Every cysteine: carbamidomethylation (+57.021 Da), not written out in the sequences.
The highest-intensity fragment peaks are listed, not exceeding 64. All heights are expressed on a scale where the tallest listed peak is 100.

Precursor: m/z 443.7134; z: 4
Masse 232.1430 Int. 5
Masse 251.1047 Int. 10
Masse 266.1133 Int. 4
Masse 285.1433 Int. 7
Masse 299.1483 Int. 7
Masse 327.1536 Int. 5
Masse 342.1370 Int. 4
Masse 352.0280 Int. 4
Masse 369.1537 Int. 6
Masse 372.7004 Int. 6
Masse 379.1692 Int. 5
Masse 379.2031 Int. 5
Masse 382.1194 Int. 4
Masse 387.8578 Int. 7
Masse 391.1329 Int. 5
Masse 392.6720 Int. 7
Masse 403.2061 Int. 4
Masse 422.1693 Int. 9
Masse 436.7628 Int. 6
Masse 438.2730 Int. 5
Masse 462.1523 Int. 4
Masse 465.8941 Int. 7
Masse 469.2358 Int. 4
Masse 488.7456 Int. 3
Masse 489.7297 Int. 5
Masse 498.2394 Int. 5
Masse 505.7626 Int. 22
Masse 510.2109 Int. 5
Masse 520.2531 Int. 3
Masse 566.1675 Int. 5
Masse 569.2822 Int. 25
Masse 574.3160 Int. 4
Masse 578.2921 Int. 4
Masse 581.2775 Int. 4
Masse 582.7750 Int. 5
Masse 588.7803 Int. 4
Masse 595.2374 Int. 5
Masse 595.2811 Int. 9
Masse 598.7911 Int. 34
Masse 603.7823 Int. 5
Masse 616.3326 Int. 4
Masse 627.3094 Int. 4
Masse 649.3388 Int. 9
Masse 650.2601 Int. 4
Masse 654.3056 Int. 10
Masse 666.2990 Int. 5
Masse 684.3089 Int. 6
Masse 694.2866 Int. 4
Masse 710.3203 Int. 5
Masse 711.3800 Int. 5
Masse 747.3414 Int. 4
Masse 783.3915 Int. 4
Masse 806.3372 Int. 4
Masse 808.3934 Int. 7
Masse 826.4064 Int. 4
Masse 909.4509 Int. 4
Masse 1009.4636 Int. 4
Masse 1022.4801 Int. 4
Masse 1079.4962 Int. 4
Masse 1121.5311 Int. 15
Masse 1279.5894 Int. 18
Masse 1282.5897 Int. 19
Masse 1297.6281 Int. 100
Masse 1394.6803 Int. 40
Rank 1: VYDPTGEGIRDAHEGR
Match probability: 0.99
Modified residues: none | Formula: C74H114N24O27 | Calculated monoisotopic mass: 1770.8285 Da | Share of listed intensity explained: 47% | Cleavages seen: 8 of 15 | Residues the ladder does not order: V1-D3, G6-E7, G8-R10, H13-E14, G15-R16
Matched peaks: 232.14: y(2); 285.14: y(5)²⁺; 498.24: y(4); 505.76: y(9)²⁺; 569.28: y(5); 598.79: y(11)²⁺; 666.30: y(6)-H2O; 684.31: y(6); 1121.53: y(10)-H2O; 1297.63: y(12); 1394.68: y(13)

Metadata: Derived from Caulobacter vibrioides NA1000. Conditions of this sample: strain: NA1000; medium: PYE. Digested with trypsin. What were the spectra measured on? timsTOF Pro.